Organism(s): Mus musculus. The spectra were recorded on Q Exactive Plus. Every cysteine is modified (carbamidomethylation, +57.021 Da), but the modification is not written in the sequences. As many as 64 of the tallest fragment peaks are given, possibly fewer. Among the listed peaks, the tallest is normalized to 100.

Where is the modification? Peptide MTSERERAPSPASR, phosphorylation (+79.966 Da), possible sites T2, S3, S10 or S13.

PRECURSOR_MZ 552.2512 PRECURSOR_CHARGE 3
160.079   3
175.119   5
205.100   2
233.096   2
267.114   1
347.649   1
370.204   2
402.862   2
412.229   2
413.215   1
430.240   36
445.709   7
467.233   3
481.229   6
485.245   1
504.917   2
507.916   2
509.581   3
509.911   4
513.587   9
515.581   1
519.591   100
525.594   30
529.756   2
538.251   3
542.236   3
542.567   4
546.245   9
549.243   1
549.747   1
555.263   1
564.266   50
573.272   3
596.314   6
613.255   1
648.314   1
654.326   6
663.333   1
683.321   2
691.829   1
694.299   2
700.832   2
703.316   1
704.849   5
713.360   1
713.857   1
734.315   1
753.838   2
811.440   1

MTSERERAPS(+79.97)PASR, modified at S10. y4+ at 430.240 and b10++ at 613.255 can be explained by S10 but not by S13. When tested against b7++ at 445.709, b8++ at 481.229 and b9++ at 529.756, the placement at S10 holds and the placement at S3 does not. Fits S10, not T2: b7++ at 445.709, b8++ at 481.229 and b9++ at 529.756.

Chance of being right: 0.99
Peak labels: 175.119: y1+; 430.240: y4+; 694.299: y6+; 347.649: y6++; 233.096: b2+; 734.315: b6+; 445.709: b7++; 481.229: b8++; 529.756: b9++; 613.255: b10++; 412.229: y4-H2O+; 413.215: y4-NH3+; 596.314: y6-H3PO4+; 703.316: y12-NH3++; 713.360: y13-H3PO4++; 753.838: y13-NH3++; 564.266: b10-H3PO4++; 648.314: b12-H3PO4++; 691.829: b13-H3PO4++; 205.100: a2+; 519.591: p-H3PO4+++; 546.245: p-H2O+++; 713.857: y13-H3PO4++ M+1